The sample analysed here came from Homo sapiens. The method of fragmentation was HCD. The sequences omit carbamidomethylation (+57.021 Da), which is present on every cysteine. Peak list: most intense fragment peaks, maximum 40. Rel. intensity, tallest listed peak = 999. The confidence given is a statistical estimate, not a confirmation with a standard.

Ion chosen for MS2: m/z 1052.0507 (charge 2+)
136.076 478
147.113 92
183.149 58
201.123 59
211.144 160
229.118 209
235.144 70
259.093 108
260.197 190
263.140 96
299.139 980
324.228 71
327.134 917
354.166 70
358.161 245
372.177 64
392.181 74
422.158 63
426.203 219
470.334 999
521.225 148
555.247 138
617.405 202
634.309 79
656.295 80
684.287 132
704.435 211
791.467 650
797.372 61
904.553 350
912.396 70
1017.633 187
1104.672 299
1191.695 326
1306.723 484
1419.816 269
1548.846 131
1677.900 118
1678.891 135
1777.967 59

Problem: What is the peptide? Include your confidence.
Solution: YYVEELDSSLISSFPLLK [0.99]

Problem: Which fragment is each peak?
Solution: 136.076 Y immonium | 147.113 y(1) | 183.149 int PL-CO | 201.123 int SL | 211.144 int PL | 229.118 int VE | 235.144 int YV-CO | 259.093 int EE | 260.197 y(2) | 263.140 int YV | 299.139 a(2) | 324.228 int PLL | 327.134 b(2) | 354.166 int EEL-H2O | 358.161 int VEE | 372.177 int EEL | 392.181 int YVE | 426.203 b(3) | 470.334 y(4) | 521.225 int YVEE | 555.247 b(4) | 617.405 y(5) | 656.295 a(5) | 684.287 b(5) | 704.435 y(6) | 791.467 y(7) | 797.372 b(6) | 904.553 y(8) | 912.396 b(7) | 1017.633 y(9) | 1104.672 y(10) | 1191.695 y(11) | 1306.723 y(12) | 1419.816 y(13) | 1548.846 y(14) | 1677.900 y(15) | 1678.891 y(15) 13C

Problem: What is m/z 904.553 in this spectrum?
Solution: You are looking at y(8) at m/z 904.553, which corresponds to the last 8 residues (ISSFPLLK), charge 1+.

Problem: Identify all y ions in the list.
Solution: y1, y2, y4, y5, y6, y7, y8, y9, y10, y11, y12, y13, y14 and y15.